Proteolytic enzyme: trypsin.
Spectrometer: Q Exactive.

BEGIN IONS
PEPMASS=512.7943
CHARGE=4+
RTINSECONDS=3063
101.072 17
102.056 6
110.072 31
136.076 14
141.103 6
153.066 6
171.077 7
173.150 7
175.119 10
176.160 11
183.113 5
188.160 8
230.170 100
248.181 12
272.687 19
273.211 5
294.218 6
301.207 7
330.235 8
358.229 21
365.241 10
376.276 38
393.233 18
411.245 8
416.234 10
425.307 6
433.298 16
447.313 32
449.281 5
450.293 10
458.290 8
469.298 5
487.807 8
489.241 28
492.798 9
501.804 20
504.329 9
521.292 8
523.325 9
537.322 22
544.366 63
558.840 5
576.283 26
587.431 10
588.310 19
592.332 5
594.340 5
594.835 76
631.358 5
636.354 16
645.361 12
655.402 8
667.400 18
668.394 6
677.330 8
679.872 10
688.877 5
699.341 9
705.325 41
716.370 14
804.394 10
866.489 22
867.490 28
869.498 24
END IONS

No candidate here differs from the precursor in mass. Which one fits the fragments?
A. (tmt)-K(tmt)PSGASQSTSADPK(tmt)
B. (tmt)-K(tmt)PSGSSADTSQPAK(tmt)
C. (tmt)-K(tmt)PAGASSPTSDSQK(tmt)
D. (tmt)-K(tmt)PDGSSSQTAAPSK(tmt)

Candidate B: (tmt)-K(tmt)PSGSSADTSQPAK(tmt).

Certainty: secure
Annotated peaks: 101.072 = imm. Q; 230.170 = tag ion; 272.687 = y3++; 294.218 = b1++; 376.276 = y1; 447.313 = y2; 449.281 = b5-H2O++; 458.290 = b5++; 492.798 = b6-H2O++; 501.804 = b6++; 537.322 = b7++; 544.366 = y3; 587.431 = b1; 594.835 = b8++; 636.354 = b9-H2O++; 645.361 = b9++; 655.402 = y4-NH3; 679.872 = b10-H2O++; 688.877 = b10++